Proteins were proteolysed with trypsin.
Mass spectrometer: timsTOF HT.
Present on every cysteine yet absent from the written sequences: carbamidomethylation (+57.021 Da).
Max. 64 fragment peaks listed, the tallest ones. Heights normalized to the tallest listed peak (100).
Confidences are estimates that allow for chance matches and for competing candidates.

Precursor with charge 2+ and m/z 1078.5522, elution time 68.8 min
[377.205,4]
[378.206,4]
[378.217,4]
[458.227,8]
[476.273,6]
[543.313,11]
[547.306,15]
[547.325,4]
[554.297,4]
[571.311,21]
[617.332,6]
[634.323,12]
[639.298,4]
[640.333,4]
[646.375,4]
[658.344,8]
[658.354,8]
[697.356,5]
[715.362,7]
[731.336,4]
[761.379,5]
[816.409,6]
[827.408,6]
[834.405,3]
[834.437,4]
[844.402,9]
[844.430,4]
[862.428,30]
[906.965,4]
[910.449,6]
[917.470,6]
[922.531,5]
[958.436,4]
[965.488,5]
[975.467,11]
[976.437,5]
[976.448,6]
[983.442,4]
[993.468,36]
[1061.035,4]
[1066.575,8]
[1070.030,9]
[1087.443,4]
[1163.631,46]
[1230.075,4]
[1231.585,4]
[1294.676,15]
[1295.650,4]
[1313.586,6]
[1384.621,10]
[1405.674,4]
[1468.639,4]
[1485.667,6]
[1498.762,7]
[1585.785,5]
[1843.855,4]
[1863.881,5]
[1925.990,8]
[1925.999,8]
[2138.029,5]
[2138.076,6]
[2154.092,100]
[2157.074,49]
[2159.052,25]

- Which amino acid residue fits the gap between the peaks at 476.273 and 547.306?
  Measured gap 71.033 versus residue mass 71.037: a match to alanine (A).

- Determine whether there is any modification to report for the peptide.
  No, none.

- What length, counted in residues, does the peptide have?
  Length: 20 residues.

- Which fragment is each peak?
  377.21,y3 +ETK
476.27,y4 +V
547.31,y5 +A
646.38,y6 +V
922.53,y8 +YI
1066.58,y10 +GS
1163.63,y11 +P
1294.68,y12 +M
1498.76,y14 +GF
1585.79,y15 +S
906.97,y17 2+ +NL
1926.00,y18 +I
458.23,b4
571.31,b5 +L
658.34,b6 +S
715.36,b7 +G
862.43,b8 +F
993.47,b9 +M
640.33,b6-H2O
697.36,b7-H2O
844.43,b8-H2O
975.47,b9-H2O
976.45,b9-NH3
543.31,a5
834.44,a8
1070.03,prec-NH3 2+
617.33,int PGSYIV

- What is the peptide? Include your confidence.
  TEINLSGFMPGSYIVAVETK [0.99]
Probable co-eluting peptide: MDFSNASLGYLNATPAVTGPVDLNFTNTNYTIFQGTNNTK (4+, m/z 1078.77): b12 1313.59, b13 1384.62, b14 1485.67, y16 1863.88